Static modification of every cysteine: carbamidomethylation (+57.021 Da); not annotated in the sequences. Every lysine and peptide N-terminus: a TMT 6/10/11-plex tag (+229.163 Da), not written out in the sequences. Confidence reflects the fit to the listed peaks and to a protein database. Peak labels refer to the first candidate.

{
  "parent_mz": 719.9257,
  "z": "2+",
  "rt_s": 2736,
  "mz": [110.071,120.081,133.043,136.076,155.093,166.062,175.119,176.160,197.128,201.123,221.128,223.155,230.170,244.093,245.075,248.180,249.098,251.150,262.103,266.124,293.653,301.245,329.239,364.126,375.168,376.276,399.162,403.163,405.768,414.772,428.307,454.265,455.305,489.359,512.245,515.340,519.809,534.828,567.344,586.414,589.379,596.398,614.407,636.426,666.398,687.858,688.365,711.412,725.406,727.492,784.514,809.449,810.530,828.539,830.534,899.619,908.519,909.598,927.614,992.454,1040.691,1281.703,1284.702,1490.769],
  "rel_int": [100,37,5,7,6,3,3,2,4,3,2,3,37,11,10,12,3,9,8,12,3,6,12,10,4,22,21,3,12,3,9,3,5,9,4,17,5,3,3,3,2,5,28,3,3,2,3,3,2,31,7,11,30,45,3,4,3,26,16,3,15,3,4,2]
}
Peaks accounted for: imm H 110.071 | int TV 201.123 | int LH-CO 223.155 | cleaved tag 230.170 | y2-H2O 244.093 | y2-NH3 245.075 | int LH 251.150 | y2 262.103 | int HQ 266.124 | a1 301.245 | b1 329.239 | y3 399.162 | b2 428.307 | y4 512.245 | b3 515.340 | a4 586.414 | b9++ 589.379 | b4-H2O 596.398 | b4 614.407 | precursor-NH3++ 711.412 | b5 727.492 | b6-H2O 810.530 | b6 828.539 | a7 899.619 | b7-H2O 909.598 | b7 927.614 | b8 1040.691
Top candidate: VVSVLTVLHQD [confident]
Mods: only the fixed ones | Molecular formula: C62[13C]4H112N15[15N]O19 | Calculated mass: 1437.8394 Da | Bonds covered: 9 of 10 | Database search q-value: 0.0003 | Termini: one end was not made by the enzyme | Residues the ladder does not order: Q10-D11

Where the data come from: Organism of origin: Homo sapiens. Recorded for this sample: material: vitreous humor. Proteolysis: trypsin. The instrument was Orbitrap Exploris 480, and the fragmentation method was HCD.